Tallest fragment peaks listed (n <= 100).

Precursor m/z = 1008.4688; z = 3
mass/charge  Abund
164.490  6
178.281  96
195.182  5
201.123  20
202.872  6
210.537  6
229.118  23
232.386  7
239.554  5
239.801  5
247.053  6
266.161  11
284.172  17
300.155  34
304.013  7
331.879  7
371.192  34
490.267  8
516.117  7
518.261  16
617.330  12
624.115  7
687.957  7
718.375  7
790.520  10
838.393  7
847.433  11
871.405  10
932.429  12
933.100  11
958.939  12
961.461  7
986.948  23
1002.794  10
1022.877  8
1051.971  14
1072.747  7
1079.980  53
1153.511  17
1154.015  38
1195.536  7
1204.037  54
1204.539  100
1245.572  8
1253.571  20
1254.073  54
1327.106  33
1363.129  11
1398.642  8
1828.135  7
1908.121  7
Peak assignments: 284.17 y2+ +HK; 871.41 y16++; 986.95 y19++ +GSS; 1079.98 y21++ +GE; 1153.51 y22++ +F; 1204.04 y23++ +T; 1253.57 y24++ +V; 1327.11 y25++ +F; 932.43 y27+++ +AA; 229.12 b2+ +DI; 300.16 b3+ +A; 371.19 b4+ +A; 518.26 b5+ +F; 617.33 b6+ +V; 718.38 b7+ +T; 266.16 y2-H2O+; 847.43 b8-H2O+; 201.12 a2+; 490.27 a5+; 1002.79 p-NH3+++; 1154.02 y22++ iso1; 1204.54 y23++ iso1; 1254.07 y24++ iso1
Putative peptide: DIAAFVTFGEGSSNQGDFHEGANFAAVHK
Confidence: probable, 90%
Not ruled out: -
Modifications: none
Chemical formula: C134H191N37O44
Intensity explained: 67%
Bonds covered: 10 of 28
Protein: 2-oxoisovalerate dehydrogenase subunit alpha (bfmBAA, P37940)
Protein positions: 145-173
Order taken from the database: D1-I2, G9-E10, G11-S13, N14-V27, H28-K29

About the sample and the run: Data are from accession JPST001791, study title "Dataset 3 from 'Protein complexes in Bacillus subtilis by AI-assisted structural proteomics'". The sample originates from Bacillus subtilis subsp. subtilis str. 168. The sample: strain: 168; material: cells, soluble proteome; treatment: in-cell crosslinking with DSSO; extract: crosslinked peptides enriched by cation exchange and size exclusion chromatography. Cleavage enzyme: trypsin. Spectrometer: Orbitrap Fusion Lumos.